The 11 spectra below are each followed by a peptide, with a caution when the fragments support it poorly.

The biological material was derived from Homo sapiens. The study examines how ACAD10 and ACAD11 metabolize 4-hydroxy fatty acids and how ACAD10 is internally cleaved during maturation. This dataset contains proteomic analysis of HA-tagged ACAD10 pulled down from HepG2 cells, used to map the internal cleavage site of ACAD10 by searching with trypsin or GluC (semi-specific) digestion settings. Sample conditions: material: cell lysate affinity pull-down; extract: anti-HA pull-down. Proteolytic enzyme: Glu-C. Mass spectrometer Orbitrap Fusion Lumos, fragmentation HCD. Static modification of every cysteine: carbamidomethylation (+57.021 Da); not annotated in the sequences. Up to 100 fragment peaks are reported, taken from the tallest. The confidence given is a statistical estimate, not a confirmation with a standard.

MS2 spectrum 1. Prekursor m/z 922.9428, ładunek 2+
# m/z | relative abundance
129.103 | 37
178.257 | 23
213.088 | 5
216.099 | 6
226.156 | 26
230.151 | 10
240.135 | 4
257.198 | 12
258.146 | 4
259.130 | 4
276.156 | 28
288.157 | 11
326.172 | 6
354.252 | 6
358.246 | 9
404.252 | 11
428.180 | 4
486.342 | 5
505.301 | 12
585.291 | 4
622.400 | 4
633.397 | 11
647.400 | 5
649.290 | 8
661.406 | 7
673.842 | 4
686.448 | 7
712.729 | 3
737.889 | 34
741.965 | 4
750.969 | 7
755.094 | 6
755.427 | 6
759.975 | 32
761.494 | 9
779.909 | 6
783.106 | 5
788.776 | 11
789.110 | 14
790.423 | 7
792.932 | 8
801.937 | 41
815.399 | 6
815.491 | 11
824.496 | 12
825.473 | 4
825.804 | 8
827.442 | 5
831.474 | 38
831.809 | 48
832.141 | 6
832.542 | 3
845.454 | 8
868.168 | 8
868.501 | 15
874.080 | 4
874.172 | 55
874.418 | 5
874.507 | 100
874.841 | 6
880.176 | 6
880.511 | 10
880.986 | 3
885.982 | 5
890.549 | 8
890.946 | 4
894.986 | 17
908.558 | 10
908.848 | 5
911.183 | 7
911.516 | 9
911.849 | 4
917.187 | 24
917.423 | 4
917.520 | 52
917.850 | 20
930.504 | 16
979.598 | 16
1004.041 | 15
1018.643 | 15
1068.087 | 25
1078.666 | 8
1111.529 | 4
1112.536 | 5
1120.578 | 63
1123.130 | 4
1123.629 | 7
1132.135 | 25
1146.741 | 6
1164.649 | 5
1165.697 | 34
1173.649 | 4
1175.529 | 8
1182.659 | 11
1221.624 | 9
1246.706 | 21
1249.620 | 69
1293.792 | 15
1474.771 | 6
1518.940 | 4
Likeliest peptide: no peptide assigned

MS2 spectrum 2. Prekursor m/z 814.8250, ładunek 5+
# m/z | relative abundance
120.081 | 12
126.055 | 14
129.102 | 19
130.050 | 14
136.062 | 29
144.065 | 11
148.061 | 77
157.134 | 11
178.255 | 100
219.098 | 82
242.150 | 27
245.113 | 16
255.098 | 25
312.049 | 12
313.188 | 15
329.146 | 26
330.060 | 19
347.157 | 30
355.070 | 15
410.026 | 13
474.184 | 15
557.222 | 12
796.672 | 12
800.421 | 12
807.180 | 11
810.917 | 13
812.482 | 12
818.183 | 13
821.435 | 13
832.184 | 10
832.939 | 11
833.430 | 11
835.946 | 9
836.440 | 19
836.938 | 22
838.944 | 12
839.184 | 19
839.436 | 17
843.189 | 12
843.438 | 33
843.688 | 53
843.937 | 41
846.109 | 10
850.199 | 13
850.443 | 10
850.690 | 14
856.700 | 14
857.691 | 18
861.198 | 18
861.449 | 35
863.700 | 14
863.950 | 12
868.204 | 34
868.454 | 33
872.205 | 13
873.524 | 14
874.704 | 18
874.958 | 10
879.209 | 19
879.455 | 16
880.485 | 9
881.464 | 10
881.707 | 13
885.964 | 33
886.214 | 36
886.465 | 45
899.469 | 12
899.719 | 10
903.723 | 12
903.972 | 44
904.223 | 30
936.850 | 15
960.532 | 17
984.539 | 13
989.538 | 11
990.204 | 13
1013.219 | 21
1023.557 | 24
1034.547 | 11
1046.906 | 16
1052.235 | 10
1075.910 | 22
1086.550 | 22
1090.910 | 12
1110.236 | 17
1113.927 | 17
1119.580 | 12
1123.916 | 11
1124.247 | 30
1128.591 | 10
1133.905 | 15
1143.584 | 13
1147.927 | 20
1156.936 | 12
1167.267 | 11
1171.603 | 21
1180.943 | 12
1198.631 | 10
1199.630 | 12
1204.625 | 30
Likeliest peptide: [Acetyl]-TENSTSAPAAKPKRAKASKKSTDHPKYSDMIVAAIQAE, probability 0.40
Peak labels: y1 +E = 148.061 | y2 +A = 219.098 | y3 +Q = 347.157 | b1 +[Acetyl]-T = 144.065 | b4 +ENS = 474.184 | b23^2 = 1199.630 | b31^3 = 1123.916 | b32^3 +V = 1156.936 | y1-H2O = 130.050 | y3-H2O = 329.146 | b2-H2O = 255.098 | b5-H2O = 557.222 | a2 = 245.113 | b31^3 isotope = 1124.247

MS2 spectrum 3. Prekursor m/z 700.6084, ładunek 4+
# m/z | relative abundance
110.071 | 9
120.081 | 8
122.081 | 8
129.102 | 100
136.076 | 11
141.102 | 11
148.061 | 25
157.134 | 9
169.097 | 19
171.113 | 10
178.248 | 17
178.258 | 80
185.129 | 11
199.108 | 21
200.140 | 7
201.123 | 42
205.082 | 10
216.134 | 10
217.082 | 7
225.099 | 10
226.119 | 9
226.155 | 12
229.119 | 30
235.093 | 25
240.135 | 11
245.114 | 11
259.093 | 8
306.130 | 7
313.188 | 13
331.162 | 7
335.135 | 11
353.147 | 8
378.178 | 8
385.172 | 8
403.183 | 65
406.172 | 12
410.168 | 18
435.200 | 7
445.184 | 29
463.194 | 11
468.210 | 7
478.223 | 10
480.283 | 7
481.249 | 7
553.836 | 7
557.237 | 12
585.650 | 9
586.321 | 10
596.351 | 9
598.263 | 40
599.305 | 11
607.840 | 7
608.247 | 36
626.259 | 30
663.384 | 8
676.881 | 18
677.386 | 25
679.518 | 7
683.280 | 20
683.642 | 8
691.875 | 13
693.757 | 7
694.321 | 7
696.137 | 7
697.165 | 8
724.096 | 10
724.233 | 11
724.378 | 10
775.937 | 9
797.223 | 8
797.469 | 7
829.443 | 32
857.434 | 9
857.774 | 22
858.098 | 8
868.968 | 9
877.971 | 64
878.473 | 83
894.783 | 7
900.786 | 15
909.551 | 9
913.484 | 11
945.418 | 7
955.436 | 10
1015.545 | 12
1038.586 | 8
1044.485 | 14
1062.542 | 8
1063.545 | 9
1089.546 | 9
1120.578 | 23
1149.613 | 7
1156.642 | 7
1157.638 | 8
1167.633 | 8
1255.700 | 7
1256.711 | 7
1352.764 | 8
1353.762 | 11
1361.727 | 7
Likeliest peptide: VEDSKPDTTAPPSSPKVTYKAPVPTGE with an M+1 precursor, probability 0.90
Modified residues: none; Share of listed intensity explained: 35%; Taxon: Homo sapiens
Peak labels: y1 +E = 148.061 | y2 +G = 205.082 | y3 +T = 306.130 | y4 +P = 403.183 | y6 +PV = 599.305 | y9^2 +YKA = 481.249 | y10 +T = 1062.542 | y16^2 = 829.443 | y17^2 +P = 877.971 | y17^3 = 585.650 | y18^2 +A = 913.484 | y22^2 = 1120.578 | y25^3 +DSK = 857.434 | b2 +VE = 229.119 | b10 = 1044.485 | y4-H2O = 385.172 | y17-H2O^2 = 868.968 | y21-NH3^2 = 1063.545 | b9-H2O = 955.436 | b9-H2O^2 = 478.223 | a2 = 201.123 | internal SKP = 313.188 | internal DSK = 331.162 | immonium Y = 136.076 | y25^3 isotope = 857.774 | y17^2 isotope = 878.473

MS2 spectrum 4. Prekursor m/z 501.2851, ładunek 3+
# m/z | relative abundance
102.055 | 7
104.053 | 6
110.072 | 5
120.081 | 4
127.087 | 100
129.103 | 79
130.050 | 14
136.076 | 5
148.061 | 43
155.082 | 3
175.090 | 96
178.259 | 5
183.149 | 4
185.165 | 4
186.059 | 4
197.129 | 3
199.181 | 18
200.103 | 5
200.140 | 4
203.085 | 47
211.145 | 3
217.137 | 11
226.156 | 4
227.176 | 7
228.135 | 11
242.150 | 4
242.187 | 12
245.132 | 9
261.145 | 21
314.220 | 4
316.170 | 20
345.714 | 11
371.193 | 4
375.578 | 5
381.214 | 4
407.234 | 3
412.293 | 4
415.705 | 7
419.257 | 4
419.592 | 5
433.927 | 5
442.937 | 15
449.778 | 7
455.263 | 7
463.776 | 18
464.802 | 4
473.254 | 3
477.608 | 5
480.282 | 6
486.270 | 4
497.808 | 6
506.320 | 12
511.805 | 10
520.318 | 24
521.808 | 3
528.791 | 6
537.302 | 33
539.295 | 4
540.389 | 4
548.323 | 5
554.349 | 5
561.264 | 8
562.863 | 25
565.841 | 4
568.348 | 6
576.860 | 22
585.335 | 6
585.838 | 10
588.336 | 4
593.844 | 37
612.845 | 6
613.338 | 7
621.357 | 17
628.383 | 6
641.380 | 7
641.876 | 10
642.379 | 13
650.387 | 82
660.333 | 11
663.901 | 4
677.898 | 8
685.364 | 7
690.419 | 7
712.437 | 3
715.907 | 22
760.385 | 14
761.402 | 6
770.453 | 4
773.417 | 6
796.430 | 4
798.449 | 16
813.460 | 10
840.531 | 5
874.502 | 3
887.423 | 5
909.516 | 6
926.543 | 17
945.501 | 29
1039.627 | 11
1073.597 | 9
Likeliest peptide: AMLLKGKGDKAQIE, probability 0.99
Modified residues: none; Share of listed intensity explained: 52%; Taxon: Homo sapiens; Termini: one end was not made by the enzyme
Peak labels: y1 +E = 148.061 | y2 +I = 261.145 | y5 +KAQ = 588.336 | y7 +GD = 760.385 | y9 +GK = 945.501 | y9^2 = 473.254 | y10 +K = 1073.597 | y10^2 = 537.302 | y11^2 +L = 593.844 | y12^2 +L = 650.387 | y12^3 = 433.927 | y13^2 +M = 715.907 | y13^3 = 477.608 | b2 +AM = 203.085 | b3 +L = 316.170 | b10^2 = 521.808 | b12^2 +AQ = 621.357 | b13^2 +I = 677.898 | y1-H2O = 130.050 | y3-H2O = 371.193 | y10-NH3^2 = 528.791 | y11-NH3^2 = 585.335 | y12-H2O^2 = 641.380 | y12-NH3^2 = 641.876 | b11-H2O^2 = 548.323 | b12-NH3^2 = 612.845 | a2 = 175.090 | internal LL-CO = 199.181 | internal AQ = 200.103 | internal KA = 200.140 | internal ML-CO = 217.137 | internal LL = 227.176 | internal QI = 242.150 | internal LK = 242.187 | internal ML = 245.132 | internal KGK = 314.220 | internal LLKG = 412.293 | immonium E = 102.055 | immonium M = 104.053 | y12-NH3^2 isotope = 642.379

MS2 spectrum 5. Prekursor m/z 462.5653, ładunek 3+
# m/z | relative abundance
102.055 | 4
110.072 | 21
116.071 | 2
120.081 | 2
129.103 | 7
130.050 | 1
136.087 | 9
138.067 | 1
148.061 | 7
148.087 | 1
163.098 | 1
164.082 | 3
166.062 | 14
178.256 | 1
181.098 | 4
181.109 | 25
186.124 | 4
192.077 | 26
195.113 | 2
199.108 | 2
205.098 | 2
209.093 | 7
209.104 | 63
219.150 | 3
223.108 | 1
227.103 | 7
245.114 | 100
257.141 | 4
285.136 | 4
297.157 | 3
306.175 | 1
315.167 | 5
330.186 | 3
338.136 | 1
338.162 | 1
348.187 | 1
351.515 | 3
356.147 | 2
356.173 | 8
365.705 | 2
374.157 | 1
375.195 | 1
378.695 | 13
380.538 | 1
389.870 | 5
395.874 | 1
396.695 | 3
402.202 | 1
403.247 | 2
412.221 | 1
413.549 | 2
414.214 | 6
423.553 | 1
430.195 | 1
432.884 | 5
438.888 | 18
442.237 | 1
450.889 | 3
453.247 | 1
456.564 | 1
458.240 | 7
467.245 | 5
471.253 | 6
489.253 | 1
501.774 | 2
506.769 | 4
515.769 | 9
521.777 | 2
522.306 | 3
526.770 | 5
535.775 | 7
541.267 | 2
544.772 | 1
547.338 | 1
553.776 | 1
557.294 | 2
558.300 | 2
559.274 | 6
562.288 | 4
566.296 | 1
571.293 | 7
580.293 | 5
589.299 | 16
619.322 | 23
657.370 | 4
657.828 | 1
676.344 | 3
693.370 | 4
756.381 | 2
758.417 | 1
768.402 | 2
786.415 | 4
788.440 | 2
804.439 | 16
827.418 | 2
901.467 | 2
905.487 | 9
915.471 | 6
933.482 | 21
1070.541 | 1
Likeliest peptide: AHFVRTN[Deamidated]GKEPE, probability 0.98
Modified residues: deamidation on N7; Share of listed intensity explained: 56%; Taxon: Homo sapiens
Peak labels: y1 +E = 148.061 | y2 +P = 245.114 | y3 +E = 374.157 | y5 +GK = 559.274 | y9^2 = 515.769 | y10^2 +F = 589.299 | y11^2 +H = 657.828 | y11^3 = 438.888 | b2 +AH = 209.104 | b3 +F = 356.173 | b5^2 +VR = 306.175 | b7 +TN[Deamidated] = 827.418 | b7^2 = 414.214 | b9^2 +GK = 506.769 | b10^2 +E = 571.293 | y1-H2O = 130.050 | y2-H2O = 227.103 | y3-H2O = 356.147 | y5-H2O = 541.267 | y10-H2O^2 = 580.293 | b3-H2O = 338.162 | b6-NH3^2 = 348.187 | b10-H2O^2 = 562.288 | a2 = 181.109 | precursor-H2O^3 = 456.564 | internal GK = 186.124 | internal HF-CO = 257.141 | internal HF = 285.136 | internal GKE-H2O = 297.157 | internal GKE = 315.167 | internal TN[Deamidated]GK = 402.202 | internal FVR = 403.247 | internal GKEP = 412.221 | internal N[Deamidated]GKE = 430.195 | immonium E = 102.055 | immonium H = 110.072 | immonium F = 120.081

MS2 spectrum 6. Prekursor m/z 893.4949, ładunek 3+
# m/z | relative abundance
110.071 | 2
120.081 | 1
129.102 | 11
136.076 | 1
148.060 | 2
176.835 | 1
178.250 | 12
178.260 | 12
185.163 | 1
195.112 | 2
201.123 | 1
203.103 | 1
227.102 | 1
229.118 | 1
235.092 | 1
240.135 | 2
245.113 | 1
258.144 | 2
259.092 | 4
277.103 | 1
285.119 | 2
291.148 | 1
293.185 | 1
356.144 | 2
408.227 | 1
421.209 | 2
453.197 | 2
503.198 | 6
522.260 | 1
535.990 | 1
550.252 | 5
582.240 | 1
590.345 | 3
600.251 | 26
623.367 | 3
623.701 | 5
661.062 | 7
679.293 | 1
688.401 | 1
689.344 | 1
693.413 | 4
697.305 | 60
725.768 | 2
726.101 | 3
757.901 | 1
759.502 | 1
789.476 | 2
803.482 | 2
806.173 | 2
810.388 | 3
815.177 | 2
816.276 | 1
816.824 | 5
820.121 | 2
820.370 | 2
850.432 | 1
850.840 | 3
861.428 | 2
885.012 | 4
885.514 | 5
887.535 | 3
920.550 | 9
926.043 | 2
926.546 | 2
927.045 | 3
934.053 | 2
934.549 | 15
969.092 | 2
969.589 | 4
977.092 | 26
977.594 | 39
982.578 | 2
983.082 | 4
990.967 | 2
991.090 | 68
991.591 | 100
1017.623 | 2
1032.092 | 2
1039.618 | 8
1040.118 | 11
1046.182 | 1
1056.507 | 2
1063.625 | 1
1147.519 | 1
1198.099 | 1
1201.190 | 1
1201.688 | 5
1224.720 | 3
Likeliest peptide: RTISKPKGSVRAPQVYVLPPPEEE with an M+1 precursor, probability 0.90
Modified residues: none; Share of listed intensity explained: 62%
Peak labels: y1 +E = 148.060 | y2 +E = 277.103 | y4 +PE = 503.198 | y5 +P = 600.251 | y6 +P = 697.305 | y7 +L = 810.388 | b15^2 = 803.482 | b16^2 +Y = 885.012 | b17^2 +V = 934.549 | b18^2 +L = 991.090 | b19^2 +P = 1039.618 | b22^2 +PPE = 1201.190 | y2-H2O = 259.092 | y5-H2O = 582.240 | y6-H2O = 679.293 | b17-NH3^2 = 926.043 | b18-NH3^2 = 982.578 | internal PEE = 356.144 | internal PPPE = 421.209 | internal PPEE = 453.197 | internal PPPEE = 550.252 | immonium Y = 136.076 | b16^2 isotope = 885.514 | b17-NH3^2 isotope = 926.546 | b17-NH3^2 2nd isotope = 927.045 | b18-NH3^2 isotope = 983.082 | b18^2 isotope = 991.591 | b19^2 isotope = 1040.118 | b22^2 isotope = 1201.688

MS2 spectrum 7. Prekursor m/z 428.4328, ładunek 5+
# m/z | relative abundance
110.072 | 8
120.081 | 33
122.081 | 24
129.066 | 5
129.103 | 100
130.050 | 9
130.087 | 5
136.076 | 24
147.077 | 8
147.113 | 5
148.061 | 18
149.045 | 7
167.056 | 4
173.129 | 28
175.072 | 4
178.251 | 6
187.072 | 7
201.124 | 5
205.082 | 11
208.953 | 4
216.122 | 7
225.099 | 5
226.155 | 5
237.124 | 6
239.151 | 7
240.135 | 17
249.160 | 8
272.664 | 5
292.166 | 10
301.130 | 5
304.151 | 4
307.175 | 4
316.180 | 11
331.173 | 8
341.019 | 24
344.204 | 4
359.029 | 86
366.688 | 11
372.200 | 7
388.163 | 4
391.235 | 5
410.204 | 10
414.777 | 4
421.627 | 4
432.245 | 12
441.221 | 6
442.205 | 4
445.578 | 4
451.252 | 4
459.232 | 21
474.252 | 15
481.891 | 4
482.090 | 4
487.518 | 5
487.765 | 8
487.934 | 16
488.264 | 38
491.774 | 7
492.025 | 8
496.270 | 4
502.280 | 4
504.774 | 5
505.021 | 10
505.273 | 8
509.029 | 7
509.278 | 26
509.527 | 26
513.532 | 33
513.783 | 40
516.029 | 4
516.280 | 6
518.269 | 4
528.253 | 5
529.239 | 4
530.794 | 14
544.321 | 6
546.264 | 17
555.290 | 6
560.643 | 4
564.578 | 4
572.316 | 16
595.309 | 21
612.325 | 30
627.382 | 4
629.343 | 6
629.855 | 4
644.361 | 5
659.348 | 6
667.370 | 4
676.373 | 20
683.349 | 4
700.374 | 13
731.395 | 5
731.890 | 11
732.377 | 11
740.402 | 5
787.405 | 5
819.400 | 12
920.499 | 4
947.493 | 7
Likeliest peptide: SSRQSIQKYIKSHYKVGE, probability 0.99
Modified residues: none; Share of listed intensity explained: 32%; Taxon: Homo sapiens; Termini: one end was not made by the enzyme
Peak labels: y1 +E = 148.061 | y2 +G = 205.082 | y3 +V = 304.151 | y4 +K = 432.245 | y5 +Y = 595.309 | y6^2 +H = 366.688 | y7 +S = 819.400 | y7^2 = 410.204 | y8 +K = 947.493 | y8^2 = 474.252 | y9^2 +I = 530.794 | y10^2 +Y = 612.325 | y11^2 +K = 676.373 | y11^3 = 451.252 | y12^2 +Q = 740.402 | y14^3 +SI = 560.643 | b2 +SS = 175.072 | b3 +R = 331.173 | b4 +Q = 459.232 | b5 +S = 546.264 | b6 +I = 659.348 | b7 +Q = 787.405 | y1-H2O = 130.050 | y2-H2O = 187.072 | y11-H2O^2 = 667.370 | y12-H2O^2 = 731.395 | y12-NH3^2 = 731.890 | b4-H2O = 441.221 | b4-NH3 = 442.205 | b5-H2O = 528.253 | b5-NH3 = 529.239 | a2 = 147.077 | a5 = 518.269 | internal SRQ = 372.200 | internal SHY = 388.163 | internal YKV = 391.235 | immonium H = 110.072 | immonium Y = 136.076

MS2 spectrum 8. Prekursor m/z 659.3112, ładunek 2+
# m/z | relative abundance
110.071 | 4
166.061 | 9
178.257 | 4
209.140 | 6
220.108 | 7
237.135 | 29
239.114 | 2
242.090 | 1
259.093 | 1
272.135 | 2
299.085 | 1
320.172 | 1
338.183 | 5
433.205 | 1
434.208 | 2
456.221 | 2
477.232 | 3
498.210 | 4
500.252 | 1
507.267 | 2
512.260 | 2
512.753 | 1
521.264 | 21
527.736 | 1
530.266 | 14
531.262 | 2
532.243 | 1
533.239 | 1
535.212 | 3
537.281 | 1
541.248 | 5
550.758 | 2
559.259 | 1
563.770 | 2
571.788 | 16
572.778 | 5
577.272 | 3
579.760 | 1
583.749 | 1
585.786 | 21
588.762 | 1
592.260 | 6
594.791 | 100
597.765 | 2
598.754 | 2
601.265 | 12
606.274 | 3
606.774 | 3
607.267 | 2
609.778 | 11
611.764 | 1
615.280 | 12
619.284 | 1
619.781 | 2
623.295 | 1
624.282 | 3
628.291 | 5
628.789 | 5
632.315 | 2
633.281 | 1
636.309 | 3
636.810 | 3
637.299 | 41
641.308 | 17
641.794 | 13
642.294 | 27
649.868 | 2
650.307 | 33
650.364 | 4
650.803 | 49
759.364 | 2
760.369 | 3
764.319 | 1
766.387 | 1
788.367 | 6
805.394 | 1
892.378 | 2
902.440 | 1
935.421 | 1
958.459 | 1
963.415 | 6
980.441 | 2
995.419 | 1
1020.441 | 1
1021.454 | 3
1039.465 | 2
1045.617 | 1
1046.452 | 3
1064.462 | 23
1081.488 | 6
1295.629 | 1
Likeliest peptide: no confident match

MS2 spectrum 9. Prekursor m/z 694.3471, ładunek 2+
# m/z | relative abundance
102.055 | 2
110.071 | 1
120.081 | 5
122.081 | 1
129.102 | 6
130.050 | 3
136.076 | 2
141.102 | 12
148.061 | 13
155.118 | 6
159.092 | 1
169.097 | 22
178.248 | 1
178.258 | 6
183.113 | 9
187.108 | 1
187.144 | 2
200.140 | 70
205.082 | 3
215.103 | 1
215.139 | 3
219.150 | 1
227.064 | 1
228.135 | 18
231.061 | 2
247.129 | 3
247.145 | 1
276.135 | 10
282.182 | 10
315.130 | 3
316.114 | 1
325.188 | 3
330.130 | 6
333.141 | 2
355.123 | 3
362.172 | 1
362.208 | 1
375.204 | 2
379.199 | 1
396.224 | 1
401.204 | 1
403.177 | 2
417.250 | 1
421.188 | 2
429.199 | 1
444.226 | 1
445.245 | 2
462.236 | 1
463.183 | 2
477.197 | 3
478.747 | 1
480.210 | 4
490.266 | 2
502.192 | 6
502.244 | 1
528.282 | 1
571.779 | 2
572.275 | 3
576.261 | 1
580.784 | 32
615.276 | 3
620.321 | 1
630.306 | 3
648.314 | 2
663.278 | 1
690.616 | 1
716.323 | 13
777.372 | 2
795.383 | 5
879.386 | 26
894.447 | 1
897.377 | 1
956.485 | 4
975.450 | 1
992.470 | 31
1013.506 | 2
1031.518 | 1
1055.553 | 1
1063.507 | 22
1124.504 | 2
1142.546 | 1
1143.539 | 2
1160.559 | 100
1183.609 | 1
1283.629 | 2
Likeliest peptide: no peptide assigned

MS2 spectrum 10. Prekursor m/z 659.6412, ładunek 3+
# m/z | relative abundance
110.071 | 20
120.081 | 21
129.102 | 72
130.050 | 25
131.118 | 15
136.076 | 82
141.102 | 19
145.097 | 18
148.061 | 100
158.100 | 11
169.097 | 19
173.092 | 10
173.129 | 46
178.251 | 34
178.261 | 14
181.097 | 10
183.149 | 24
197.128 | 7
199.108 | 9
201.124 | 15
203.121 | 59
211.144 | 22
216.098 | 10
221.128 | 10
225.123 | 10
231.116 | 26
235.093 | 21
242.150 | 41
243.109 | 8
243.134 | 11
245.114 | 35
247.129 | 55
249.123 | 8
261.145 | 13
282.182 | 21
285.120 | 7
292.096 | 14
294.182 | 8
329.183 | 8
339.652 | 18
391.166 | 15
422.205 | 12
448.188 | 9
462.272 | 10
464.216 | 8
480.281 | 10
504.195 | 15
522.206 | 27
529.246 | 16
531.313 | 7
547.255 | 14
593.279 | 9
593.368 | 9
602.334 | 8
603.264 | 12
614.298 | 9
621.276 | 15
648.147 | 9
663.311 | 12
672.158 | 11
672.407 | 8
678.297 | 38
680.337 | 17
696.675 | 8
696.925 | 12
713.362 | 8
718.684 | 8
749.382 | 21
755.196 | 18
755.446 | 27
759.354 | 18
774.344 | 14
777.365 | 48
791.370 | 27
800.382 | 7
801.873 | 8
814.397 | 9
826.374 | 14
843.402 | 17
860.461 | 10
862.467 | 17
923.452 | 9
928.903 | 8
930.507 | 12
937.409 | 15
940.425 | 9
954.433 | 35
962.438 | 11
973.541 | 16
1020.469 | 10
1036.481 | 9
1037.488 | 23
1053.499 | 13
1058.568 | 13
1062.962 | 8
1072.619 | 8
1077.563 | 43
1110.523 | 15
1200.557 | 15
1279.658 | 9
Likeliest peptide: M[Oxidation]VGSMVGVYNGKTFN[Deamidated]QVE, probability 0.70; alternatively MVGSM[Oxidation]VGVYNGKTFN[Deamidated]QVE, probability 0.20
Taxon: Homo sapiens
Peak labels for the leading candidate: y1 +E = 148.061 | y2 +V = 247.129 | y8 = 923.452 | y9 +N = 1037.488 | y10 +Y = 1200.557 | b4 = 391.166 | b5 +M = 522.206 | b6 +V = 621.276 | b7 +G = 678.297 | b8 +V = 777.365 | b9 +Y = 940.425 | b15^2 = 801.873 | y1-H2O = 130.050 | y9-NH3 = 1020.469 | b5-H2O = 504.195 | b6-H2O = 603.264 | b7-CH4SO = 614.298 | b8-CH4SO = 713.362 | b8-H2O = 759.354 | a6 = 593.279 | immonium F = 120.081 | immonium Y = 136.076

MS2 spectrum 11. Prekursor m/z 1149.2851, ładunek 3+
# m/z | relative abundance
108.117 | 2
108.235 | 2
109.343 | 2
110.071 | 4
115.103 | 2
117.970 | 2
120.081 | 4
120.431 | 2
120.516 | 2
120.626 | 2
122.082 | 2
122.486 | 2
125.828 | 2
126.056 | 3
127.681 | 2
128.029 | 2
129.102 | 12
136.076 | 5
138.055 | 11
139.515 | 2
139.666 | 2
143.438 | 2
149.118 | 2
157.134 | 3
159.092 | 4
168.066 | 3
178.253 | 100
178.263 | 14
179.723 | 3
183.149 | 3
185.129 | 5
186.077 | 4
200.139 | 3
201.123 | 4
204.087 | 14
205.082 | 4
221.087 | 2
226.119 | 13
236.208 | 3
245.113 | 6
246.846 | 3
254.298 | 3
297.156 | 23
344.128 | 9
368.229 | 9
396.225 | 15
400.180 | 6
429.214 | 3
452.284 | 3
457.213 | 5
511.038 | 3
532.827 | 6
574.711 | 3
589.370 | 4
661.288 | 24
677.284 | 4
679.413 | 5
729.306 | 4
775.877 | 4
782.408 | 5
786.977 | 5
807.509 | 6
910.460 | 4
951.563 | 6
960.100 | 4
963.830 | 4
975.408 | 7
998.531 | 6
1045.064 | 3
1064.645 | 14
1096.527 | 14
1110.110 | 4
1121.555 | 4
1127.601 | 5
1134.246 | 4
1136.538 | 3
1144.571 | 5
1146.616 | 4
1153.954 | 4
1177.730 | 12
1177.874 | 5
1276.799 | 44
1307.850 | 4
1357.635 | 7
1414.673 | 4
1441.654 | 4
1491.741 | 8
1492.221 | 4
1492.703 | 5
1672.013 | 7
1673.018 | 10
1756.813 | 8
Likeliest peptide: ALATLKPQAGLIVPQAVP[Oxidation]SSQPSVVGAGEPMDLGE with an M+2 precursor, probability 0.75; alternatively ALATLKPQAGLIVPQAVPSSQPSVVGAGEPM[Oxidation]DLGE with an M+2 precursor, probability 0.10; alternatively ALATLKPQAGLIVPQAVPSSQP[Oxidation]SVVGAGEPMDLGE with an M+2 precursor, probability 0.05
Taxon: Homo sapiens
Peak labels for the leading candidate: y2 +GE = 205.082 | y6 = 661.288 | y10 = 975.408 | y14 = 1357.635 | b2 +AL = 185.129 | b10 = 951.563 | b11 +L = 1064.645 | b11^2 = 532.827 | b12 +I = 1177.730 | b12^2 = 589.370 | b13 +V = 1276.799 | b16^2 +PQA = 786.977 | b17 +V = 1672.013 | b5-H2O = 452.284 | a2 = 157.134 | internal PQA = 297.156 | internal PMD = 344.128 | internal VPQA = 396.225 | internal SSQP = 400.180 | internal PMDL = 457.213 | b17 isotope = 1673.018